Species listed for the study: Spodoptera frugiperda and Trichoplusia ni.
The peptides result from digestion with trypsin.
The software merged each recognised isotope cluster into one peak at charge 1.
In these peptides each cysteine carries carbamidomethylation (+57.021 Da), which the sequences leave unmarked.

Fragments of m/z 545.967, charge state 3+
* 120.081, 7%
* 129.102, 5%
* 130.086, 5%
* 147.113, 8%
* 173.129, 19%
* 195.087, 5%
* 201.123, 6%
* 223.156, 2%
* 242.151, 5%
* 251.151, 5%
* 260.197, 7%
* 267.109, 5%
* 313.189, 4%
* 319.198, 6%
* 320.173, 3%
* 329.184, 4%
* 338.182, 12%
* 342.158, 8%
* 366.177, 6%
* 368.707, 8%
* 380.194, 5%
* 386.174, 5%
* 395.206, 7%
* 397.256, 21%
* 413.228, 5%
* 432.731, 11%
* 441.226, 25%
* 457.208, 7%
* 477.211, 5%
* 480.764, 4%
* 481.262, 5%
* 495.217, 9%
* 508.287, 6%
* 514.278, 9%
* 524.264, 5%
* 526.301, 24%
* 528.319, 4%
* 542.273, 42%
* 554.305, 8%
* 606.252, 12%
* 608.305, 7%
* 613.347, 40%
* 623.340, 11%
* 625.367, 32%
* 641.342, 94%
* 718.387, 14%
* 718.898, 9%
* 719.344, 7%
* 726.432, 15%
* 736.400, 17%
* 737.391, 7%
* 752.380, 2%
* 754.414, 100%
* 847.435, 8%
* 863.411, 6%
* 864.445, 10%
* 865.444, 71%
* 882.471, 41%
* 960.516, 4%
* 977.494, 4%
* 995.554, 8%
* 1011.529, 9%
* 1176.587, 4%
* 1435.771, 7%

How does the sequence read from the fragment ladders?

The precursor at m/z 545.967 with charge 3+ has a neutral mass of 1634.879 Da.

We read the y series from the C-terminus, starting from water plus a proton (19.018):
y1 147.113: +128.095 = K
y2 260.197: +113.084 = L/I
y3 397.256: +137.059 = H
y4 526.301: +129.045 = E
y5 625.367: +99.066 = V
y 995.554: +370.187 = an unresolved gap
y 1435.771: +440.217 = an unresolved gap
The whole peptide (MH+) lies 200.12 above the last y ion, matching a gap that may be L/I + S, or T + V (this step gives no order)

b series, reading in from the N-terminus, initial value a proton (1.007):
b2 201.123: +200.116 = a gap that may be L/I + S, or T + V (this step gives no order)
b3 338.182: +137.059 = H
b4 395.206: +57.024 = G
b5 542.273: +147.067 = F
b6 641.342: +99.069 = V
b 1011.529: +370.187 = an unresolved gap

That gives [gap 200.116]HGFV[gap 370.187]VEHLK; these steps do not settle the rest. Each L may be isoleucine.

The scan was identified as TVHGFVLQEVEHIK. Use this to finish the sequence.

Gap 200.116 -> TV (200.116)
Gap 370.187 -> LQE (370.185)
The whole peptide comes to 1634.878 Da, against 1634.879 measured.

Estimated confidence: high
Fragment annotation: Imm-F = 120.081; y1-18 = 129.102; y1-17 = 130.086; y1 = 147.113; a2 = 173.129; int. HG = 195.087; b2 = 201.123; int. HI-28 = 223.156; int. LQ = 242.151; int. HI = 251.151; y2 = 260.197; int. EH = 267.109; y5(2+) = 313.189; b3-18 = 320.173; b3 = 338.182; int. HGF = 342.158; int. VEH = 366.177; b7-18(2+) = 368.707; int. EHI = 380.194; b4 = 395.206; y3 = 397.256; int. VHGF = 441.226; int. EVEH = 495.217; y4-18 = 508.287; a5 = 514.278; b5-18 = 524.264; y4 = 526.301; b5 = 542.273; a6 = 613.347; y5 = 625.367; b6 = 641.342; y12(2+) = 718.387; y6-17 = 737.391; y8 = 995.554; b9 = 1011.529; y12 = 1435.771